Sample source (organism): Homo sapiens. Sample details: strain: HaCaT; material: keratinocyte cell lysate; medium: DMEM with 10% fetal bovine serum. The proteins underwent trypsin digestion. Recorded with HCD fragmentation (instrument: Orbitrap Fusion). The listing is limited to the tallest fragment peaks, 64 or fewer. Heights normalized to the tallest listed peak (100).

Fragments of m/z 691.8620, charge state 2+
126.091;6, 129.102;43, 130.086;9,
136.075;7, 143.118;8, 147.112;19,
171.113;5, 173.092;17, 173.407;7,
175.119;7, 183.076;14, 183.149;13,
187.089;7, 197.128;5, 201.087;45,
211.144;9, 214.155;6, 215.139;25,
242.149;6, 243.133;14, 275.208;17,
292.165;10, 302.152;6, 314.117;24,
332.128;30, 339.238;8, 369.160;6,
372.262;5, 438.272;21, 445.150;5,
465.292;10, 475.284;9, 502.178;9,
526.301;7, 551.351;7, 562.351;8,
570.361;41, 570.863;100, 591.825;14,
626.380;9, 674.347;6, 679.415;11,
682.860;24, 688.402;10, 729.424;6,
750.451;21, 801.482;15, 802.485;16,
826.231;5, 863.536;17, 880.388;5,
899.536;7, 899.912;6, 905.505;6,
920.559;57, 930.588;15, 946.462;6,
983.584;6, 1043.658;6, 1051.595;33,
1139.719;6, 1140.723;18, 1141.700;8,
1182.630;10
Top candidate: EAMMGLAQIYKK
Conf.: moderate, 70%
Could also be: EAMMGLAQLYKK (very low, 30%)
I/L variants: identical fragment masses.
Measured neutral mass: 1381.709 Da
Peak annotations, assuming the first: 147.112 [y1+] | 275.208 [y2+] | 438.272 [y3+] | 551.351 [y4+] | 679.415 [y5+] | 750.451 [y6+] | 863.536 [y7+] | 920.559 [y8+] | 1051.595 [y9+] | 526.301 [y9++] | 1182.630 [y10+] | 591.825 [y10++] | 201.087 [b2+] | 332.128 [b3+] | 129.102 [y1-H2O+] | 130.086 [y1-NH3+] | 183.076 [b2-H2O+] | 314.117 [b3-H2O+] | 445.150 [b4-H2O+] | 502.178 [b5-H2O+] | 173.092 [a2+] | 682.860 [prec-H2O++] | 143.118 [internal GL-CO] | 171.113 [internal GL] | 214.155 [internal QI-CO] | 242.149 [internal QI] | 292.165 [internal YK] | 302.152 [internal MGL] | 136.075 [imm Y]